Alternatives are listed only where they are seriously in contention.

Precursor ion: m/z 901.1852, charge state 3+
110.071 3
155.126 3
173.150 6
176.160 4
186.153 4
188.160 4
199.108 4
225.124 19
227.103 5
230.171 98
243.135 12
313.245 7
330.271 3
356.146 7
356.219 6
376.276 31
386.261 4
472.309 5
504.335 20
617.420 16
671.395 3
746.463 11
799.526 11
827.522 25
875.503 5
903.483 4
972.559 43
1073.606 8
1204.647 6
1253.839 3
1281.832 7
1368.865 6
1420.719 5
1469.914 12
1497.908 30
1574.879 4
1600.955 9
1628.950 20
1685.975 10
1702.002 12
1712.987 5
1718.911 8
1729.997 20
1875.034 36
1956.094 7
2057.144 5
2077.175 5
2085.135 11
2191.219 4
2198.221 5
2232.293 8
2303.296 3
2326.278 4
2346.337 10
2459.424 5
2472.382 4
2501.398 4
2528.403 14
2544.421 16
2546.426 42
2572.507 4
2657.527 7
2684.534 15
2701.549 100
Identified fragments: {"199.108": "int(TP)", "225.124": "b2-H2O", "227.103": "int(PE)", "230.171": "whole tag", "243.135": "b2", "356.146": "int(PEE)", "356.219": "b3", "376.276": "y1", "472.309": "int(NK(+229.16))", "504.335": "y2", "617.420": "y3", "671.395": "int(PK(+229.16)SE)", "746.463": "y4", "799.526": "a5", "827.522": "b5", "875.503": "y5", "903.483": "int(PK(+229.16)SEMT)", "972.559": "y6", "1073.606": "y7", "1204.647": "y8", "1253.839": "a7", "1281.832": "b7", "1368.865": "b8", "1420.719": "y10", "1469.914": "a9", "1497.908": "b9", "1600.955": "a10", "1628.950": "b10", "1702.002": "a11", "1729.997": "b11", "1875.034": "y12", "1956.094": "b13", "2057.144": "a14", "2085.135": "b14", "2198.221": "b15", "2232.293": "y13", "2326.278": "b16", "2346.337": "y14", "2459.424": "y15", "2572.507": "y16", "2701.549": "precursor"}
Candidate sequences:
* (+42.01)-SLLNK(+229.16)PK(+229.16)SEMTPEELQK(+229.16) - 0.99
PTMs: acetylation on the N-terminus, a TMT 6/10/11-plex tag on K5, a TMT 6/10/11-plex tag on K7 and a TMT 6/10/11-plex tag on K17
Calculated monoisotopic mass: 2700.5340 Da
Explained intensity: 78%
Backbone bonds with an ion: 15 of 16
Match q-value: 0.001
From protein: Small nuclear ribonucleoprotein Sm D2 (SNRPD2, P62316)
Location: 2-18
Neutral mass: 2700.534 Da
Order not fixed by the main ion series: P6-K7

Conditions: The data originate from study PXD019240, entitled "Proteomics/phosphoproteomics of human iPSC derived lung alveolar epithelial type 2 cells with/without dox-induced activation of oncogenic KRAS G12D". The sample was obtained from Homo sapiens. The sample: strain: iPSC line with NKX2-1 GFP and SFTPC tdTomato reporters; material: iPSC-derived alveolar epithelial type 2 cells; genotype: doxycycline-inducible KRAS G12D in AAVS1; extract: whole proteome; tmt mix: doxycycline vs vehicle. Enzyme: trypsin. These spectra were measured on Q Exactive HF-X. Fragment peaks have been charge-reduced to 1+ wherever their charge could be determined.